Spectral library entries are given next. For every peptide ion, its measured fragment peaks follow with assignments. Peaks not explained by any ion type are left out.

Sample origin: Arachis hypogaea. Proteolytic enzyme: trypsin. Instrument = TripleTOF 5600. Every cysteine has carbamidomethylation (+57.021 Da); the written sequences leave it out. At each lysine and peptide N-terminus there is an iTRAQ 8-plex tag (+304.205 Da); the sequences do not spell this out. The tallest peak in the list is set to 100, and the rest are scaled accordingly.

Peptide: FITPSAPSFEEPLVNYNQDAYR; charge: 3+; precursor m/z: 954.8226
136.076: 24.6 (Y immonium)
175.121: 34.6 (y1)
183.149: 48.4 (internal-PL-CO)
211.145: 29.5 (internal-PL)
305.213: 35.0 (tag ion)
338.188: 20.6 (y2)
409.220: 58.9 (y3)
452.276: 60.5 (b1)
537.361: 17.6 (a2)
565.358: 68.5 (b2)
635.278: 19.4 (y5-NH3)
648.402: 19.0 (b3-H2O)
652.295: 25.6 (y5)
666.407: 100.0 (b3)
903.534: 34.5 (b6-H2O)
921.532: 58.6 (b6)
929.410: 39.6 (y7)
1026.437: 22.4 (y8-NH3)
1043.457: 36.3 (y8)
1142.521: 31.1 (y9)
1255.590: 20.0 (y10)
1352.643: 81.4 (y11)
Probability correct: 0.99

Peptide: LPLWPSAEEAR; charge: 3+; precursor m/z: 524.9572
159.093: 63.6 (W immonium)
175.122: 17.2 (y1)
246.152: 11.4 (y2)
380.183: 11.0 (y7++)
390.303: 16.1 (a1)
418.294: 100.0 (b1)
600.431: 13.5 (a3)
628.422: 37.3 (b3)
662.309: 28.4 (y6)
759.371: 53.1 (y7)
945.459: 9.3 (y8)
Probability correct: 0.99

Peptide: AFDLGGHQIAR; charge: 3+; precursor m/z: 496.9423
110.073: 100.0 (H immonium)
246.151: 21.1 (y2)
305.209: 30.0 (tag ion)
376.250: 69.5 (b1)
470.272: 27.1 (y4-NH3)
487.298: 42.6 (y4)
638.338: 45.2 (b3)
681.379: 23.4 (y6)
738.397: 52.6 (y7)
Probability correct: 0.98